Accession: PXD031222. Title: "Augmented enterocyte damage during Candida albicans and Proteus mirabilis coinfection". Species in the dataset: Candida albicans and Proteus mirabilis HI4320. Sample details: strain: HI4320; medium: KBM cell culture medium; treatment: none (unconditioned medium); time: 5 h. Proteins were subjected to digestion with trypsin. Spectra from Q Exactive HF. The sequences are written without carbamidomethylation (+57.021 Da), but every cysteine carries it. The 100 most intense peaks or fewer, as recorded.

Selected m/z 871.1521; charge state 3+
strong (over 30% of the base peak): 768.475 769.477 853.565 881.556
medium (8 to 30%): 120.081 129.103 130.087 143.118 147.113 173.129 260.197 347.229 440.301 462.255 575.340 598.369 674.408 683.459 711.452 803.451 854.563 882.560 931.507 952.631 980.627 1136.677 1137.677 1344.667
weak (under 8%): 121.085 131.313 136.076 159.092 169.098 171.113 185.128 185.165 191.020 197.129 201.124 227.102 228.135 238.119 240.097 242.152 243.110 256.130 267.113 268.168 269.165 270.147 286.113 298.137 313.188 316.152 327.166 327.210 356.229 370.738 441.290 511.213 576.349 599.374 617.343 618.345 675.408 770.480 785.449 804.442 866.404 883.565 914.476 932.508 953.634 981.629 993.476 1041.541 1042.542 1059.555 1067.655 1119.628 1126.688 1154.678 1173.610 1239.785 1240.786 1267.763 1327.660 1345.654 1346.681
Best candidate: RAVITGLGIVSSIGNNQQEVLDSLK 99%
Calculated monoisotopic mass: 2610.4341 Da
Precursor error: +0.1 ppm
Intensity explained: 82%
Protein: 3-oxoacyl-[acyl-carrier-protein] synthase 1 (fabB, B4EZG2)
Species: Proteus mirabilis
Matched peaks: 129.103 y1-H2O; 130.087 y1-NH3; 143.118 internal-AV-CO; 147.113 y1; 171.113 internal-AV; 173.129 internal-SI-CO; 201.124 internal-SI; 228.135 internal-GLG; 243.110 internal-NQ; 260.197 y2; 286.113 internal-GNN; 316.152 internal-LDS; 327.210 b3; 347.229 y3; 356.229 b7^2; 440.301 b4; 462.255 y4; 575.340 y5; 576.349 y5 isotope; 598.369 b6; 599.374 b6 isotope; 674.408 y6; 675.408 y6 isotope; 683.459 a7; 711.452 b7; 768.475 b8; 769.477 b8 isotope; 770.480 b8 2nd isotope; 785.449 y7-H2O; 803.451 y7; 853.565 a9; 854.563 a9 isotope; 881.556 b9; 882.560 b9 isotope; 883.565 b9 2nd isotope; 914.476 y8-NH3; 931.507 y8; 932.508 y8 isotope; 952.631 a10; 953.634 a10 isotope; 980.627 b10; 981.629 b10 isotope; 1042.542 y9-NH3; 1059.555 y9; 1067.655 b11; 1126.688 a12; 1136.677 b12-H2O; 1137.677 b12-H2O isotope; 1154.678 b12; 1173.610 y10; 1239.785 a13; 1240.786 a13 isotope; 1267.763 b13; 1327.660 y12-NH3; 1344.667 y12